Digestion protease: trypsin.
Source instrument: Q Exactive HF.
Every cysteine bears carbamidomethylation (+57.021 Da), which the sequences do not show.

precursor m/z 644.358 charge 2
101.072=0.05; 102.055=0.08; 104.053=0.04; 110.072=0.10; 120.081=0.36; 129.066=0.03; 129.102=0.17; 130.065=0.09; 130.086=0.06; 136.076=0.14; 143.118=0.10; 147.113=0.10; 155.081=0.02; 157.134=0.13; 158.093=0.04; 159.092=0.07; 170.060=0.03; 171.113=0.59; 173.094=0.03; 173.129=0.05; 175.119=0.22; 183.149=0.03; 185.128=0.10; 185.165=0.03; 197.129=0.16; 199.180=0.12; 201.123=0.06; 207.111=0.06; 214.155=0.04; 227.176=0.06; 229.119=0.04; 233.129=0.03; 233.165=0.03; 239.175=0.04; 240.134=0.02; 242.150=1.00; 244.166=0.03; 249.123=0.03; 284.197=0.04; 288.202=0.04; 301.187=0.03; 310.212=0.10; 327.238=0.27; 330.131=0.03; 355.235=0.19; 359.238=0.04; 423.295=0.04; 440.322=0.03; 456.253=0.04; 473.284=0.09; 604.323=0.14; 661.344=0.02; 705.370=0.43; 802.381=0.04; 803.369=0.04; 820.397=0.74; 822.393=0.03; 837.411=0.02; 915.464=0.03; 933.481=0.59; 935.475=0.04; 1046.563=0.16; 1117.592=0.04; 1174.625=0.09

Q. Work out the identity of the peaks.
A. 175.119 y1, 288.202 y2, 359.238 y3, 473.284 y4, 604.323 y5, 705.370 y6, 820.397 y7, 933.481 y8, 1046.563 y9, 1174.625 y11, 171.113 b2, 242.150 b3, 355.235 b4, 158.093 y1-17, 456.253 y4-17, 802.381 y7-18, 803.369 y7-17, 915.464 y8-18, 143.118 a2, 214.155 a3, 327.238 a4, 101.072 int. GA-28, 129.066 int. GA, 157.134 int. AL-28, 185.128 int. AL, 199.180 int. LL-28, 201.123 int. LD-28, 227.176 int. LL, 229.119 int. LD, 104.053 M immonium

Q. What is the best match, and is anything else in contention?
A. LGALLDTMNALR (prob. 99%)

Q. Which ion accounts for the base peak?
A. That peak, m/z 242.150, is b3: the first 3 residues (LGA), charge 1+.

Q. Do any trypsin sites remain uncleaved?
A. No site was missed.